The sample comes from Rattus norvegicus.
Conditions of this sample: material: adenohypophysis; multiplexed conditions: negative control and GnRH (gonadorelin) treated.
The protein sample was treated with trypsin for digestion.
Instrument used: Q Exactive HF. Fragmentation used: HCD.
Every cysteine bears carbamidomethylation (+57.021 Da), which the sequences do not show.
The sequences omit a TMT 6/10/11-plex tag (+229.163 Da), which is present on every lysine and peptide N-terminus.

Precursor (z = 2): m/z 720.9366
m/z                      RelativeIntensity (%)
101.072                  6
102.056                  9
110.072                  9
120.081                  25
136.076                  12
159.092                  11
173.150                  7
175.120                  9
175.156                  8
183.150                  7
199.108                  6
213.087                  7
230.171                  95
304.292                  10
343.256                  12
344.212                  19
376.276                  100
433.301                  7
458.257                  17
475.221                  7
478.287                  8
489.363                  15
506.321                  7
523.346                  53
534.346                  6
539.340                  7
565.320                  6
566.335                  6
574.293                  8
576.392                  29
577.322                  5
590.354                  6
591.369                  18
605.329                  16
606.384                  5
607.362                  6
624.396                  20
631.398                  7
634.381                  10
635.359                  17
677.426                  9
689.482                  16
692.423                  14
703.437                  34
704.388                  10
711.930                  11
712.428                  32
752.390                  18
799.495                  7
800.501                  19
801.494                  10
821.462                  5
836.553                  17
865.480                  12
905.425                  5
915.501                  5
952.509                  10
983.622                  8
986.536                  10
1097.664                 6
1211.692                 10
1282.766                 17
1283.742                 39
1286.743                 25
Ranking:
1. NNFFLSLK - high, 99%
Mods: only the fixed ones
Calculated monoisotopic mass: 1439.8542 Da
Mass error: +3.1 ppm
Backbone bonds with an ion: 7 of 7
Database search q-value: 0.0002
Organism: Rattus norvegicus
Measured neutral mass: 1439.859 Da
Residues the ladder does not order: none
Fragment annotation:
mz,ion
376.276,y1+
489.363,y2+
576.392,y3+
689.482,y4+
836.553,y5+
983.622,y6+
1097.664,y7+
344.212,b1+
458.257,b2+
605.329,b3+
752.390,b4+
865.480,b5+
952.509,b6+
577.322,a3+
711.930,precursor-H2O++
712.428,precursor-NH3++
120.081,immonium F
230.171,cleaved tag